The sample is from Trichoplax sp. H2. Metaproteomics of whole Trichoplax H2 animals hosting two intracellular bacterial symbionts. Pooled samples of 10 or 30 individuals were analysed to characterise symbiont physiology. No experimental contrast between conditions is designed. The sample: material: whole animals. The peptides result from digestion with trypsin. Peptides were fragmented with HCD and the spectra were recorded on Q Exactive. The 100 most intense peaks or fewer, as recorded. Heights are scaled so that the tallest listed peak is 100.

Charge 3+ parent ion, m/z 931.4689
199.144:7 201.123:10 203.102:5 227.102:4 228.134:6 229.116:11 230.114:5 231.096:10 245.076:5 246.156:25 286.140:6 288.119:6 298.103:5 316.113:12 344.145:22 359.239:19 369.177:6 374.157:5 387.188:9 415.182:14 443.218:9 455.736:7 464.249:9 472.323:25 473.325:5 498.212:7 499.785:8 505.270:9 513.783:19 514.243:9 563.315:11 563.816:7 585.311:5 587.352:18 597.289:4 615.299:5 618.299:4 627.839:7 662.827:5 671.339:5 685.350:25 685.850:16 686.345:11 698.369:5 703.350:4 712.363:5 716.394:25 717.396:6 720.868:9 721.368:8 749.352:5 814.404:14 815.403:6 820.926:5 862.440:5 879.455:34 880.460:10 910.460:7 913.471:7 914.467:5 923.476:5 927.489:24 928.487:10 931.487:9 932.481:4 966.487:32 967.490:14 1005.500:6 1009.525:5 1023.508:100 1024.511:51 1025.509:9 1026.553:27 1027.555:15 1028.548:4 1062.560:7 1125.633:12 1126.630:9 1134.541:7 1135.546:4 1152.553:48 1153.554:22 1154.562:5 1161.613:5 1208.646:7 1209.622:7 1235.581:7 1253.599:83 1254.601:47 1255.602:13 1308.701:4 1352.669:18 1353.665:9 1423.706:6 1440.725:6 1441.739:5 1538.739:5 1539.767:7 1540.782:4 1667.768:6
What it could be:
1. LNDNKTQIVVEDAVTEGSYEDLLAR [almost certain]
Mods: none; Formula: C119H194N32O45; Calculated mass: 2791.3876 Da; Error: -1.0 ppm; Cleavages seen: 18 of 24; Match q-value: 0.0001; Protein: ADF-H domain-containing protein (TRIADDRAFT_57086, B3S0K8); Order not fixed by the main ion series: L1-N2, D3-Q7, A24-R25
Peak labels: int. VV (199.14) | int. VT (201.12) | int. TE-CO (203.10) | b2 (228.13) | int. VE (229.12) | int. TQ (230.11) | int. TE (231.10) | int. ED (245.08) | y2 (246.16) | int. DAV (286.14) | int. TEG (288.12) | int. EDA-H2O (298.10) | int. EDA (316.11) | int. VED (344.15) | y3 (359.24) | int. DAVT (387.19) | int. VEDA (415.18) | b8-NH3++ (455.74) | b8++ (464.25) | y4 (472.32) | y4 isotope (473.33) | b9-NH3++ (505.27) | b9++ (513.78) | b10++ (563.32) | b10++ isotope (563.82) | y5 (587.35) | y11-H2O++ (618.30) | b11++ (627.84) | b12++ (685.35) | b12++ isotope (685.85) | b12++ 2nd isotope (686.35) | y13-H2O++ (703.35) | y13++ (712.36) | y6 (716.39) | y6 isotope (717.40) | b13++ (720.87) | b13++ isotope (721.37) | b7 (814.40) | b7 isotope (815.40) | b15++ (820.93) | y7 (879.46) | y7 isotope (880.46) | b8-NH3 (910.46) | b8 (927.49) | b8 isotope (928.49) | y8 (966.49) | y8 isotope (967.49) | y9-H2O (1005.50) | b9-NH3 (1009.53) | y9 (1023.51) | y9 isotope (1024.51) | y9 2nd isotope (1025.51) | b9 (1026.55) | b9 isotope (1027.56) | b10 (1125.63) | b10 isotope (1126.63) | y10-H2O (1134.54) | y10-H2O isotope (1135.55) | y10 (1152.55) | y10 isotope (1153.55) | y10 2nd isotope (1154.56) | y11-H2O (1235.58) | y11 (1253.60) | y11 isotope (1254.60) | y11 2nd isotope (1255.60) | y12 (1352.67) | y12 isotope (1353.67) | y13 (1423.71) | b13 (1440.73) | b13 isotope (1441.74) | y14 (1538.74) | y15 (1667.77)